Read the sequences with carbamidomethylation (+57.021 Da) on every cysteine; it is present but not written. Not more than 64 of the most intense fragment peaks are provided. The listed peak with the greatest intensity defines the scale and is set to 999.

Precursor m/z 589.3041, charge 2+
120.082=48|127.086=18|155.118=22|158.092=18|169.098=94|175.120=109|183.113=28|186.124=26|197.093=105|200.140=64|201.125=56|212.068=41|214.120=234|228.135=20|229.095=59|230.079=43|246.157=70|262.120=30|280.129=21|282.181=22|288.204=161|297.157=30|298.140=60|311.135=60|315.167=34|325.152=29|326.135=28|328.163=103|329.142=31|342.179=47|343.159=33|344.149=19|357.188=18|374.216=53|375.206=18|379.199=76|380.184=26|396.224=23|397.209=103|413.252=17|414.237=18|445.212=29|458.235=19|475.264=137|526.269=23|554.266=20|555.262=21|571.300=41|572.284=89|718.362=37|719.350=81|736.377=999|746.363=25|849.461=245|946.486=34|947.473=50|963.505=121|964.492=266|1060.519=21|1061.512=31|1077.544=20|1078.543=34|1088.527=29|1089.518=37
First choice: VNN(deam)LFNTQAR, 0.95
Modifications: deamidation on N3 | Molecular formula: C50H80N16O17 | Precursor error: +4.2 ppm | Explained intensity: 63% | Bond coverage: 7 of 9 | From protein: Sphingomyelin phosphodiesterase 3 (SMPD3, Q9NY59) | Protein positions: 141-150 | Residues whose order the peaks leave open: V1-N2, F5-N6
Peak annotations: [(736.377, "y(6)"), (964.492, "y(8)"), (849.461, "y(7)"), (214.120, "b(2)"), (475.264, "y(4)"), (175.120, "y(1)"), (197.093, "b(2)-NH3"), (572.284, "y(5)-NH3"), (719.350, "y(6)-NH3"), (246.157, "y(2)"), (311.135, "b(3)-H2O"), (374.216, "y(3)"), (120.082, "imm F"), (230.079, "internal NN(deam)"), (571.300, "y(5)-H2O"), (718.362, "y(6)-H2O"), (946.486, "y(8)-H2O"), (1061.512, "y(9)-NH3"), (262.120, "internal FN"), (186.124, "a(2)"), (1060.519, "y(9)-H2O"), (458.235, "y(4)-NH3"), (357.188, "y(3)-NH3"), (158.092, "y(1)-NH3"), (375.206, "internal LFN")]

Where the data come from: Sample origin: Homo sapiens. Cleavage enzyme: trypsin. Fragmentation type: HCD.